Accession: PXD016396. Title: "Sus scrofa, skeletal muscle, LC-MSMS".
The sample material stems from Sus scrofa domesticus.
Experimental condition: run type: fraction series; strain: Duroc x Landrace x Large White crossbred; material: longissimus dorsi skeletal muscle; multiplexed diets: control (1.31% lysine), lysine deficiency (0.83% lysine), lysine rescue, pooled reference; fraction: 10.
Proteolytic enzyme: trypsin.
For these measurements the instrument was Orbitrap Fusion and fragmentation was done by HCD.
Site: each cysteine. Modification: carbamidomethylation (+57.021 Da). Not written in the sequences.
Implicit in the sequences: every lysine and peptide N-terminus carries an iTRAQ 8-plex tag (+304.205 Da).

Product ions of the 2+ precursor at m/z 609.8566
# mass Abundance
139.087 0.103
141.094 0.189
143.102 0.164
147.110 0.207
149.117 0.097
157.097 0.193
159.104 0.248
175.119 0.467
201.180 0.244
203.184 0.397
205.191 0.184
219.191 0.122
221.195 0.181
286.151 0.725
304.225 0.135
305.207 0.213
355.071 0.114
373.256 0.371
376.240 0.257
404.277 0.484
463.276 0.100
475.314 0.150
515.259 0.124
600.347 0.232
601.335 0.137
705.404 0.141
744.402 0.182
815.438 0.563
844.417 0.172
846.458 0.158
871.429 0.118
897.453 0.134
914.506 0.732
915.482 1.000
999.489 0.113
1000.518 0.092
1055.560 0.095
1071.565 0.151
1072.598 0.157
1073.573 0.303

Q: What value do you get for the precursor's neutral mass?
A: That works out to 1217.699 Da: (m/z − 1.00728) × 2.

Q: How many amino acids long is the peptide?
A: The peptide is 9 residues long.

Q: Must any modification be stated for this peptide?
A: No modification to report.

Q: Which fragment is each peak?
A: 175.119 y1, 373.256 y3, 744.402 y7, 815.438 y8, 475.314 b2, 846.458 b6

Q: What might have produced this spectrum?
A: VAAQGDVVR
Chance of being right: 98%
Lower-ranked matches: nothing close

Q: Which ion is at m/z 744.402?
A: m/z 744.402: y7, the last 7 residues (AQGDVVR), charge 1+.

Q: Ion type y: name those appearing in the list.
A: y1, y3, y7 and y8.

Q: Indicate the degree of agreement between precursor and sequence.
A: Compared with the calculated m/z (609.8590), the error amounts to -4.0 ppm.

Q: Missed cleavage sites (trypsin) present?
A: Missed sites: 0.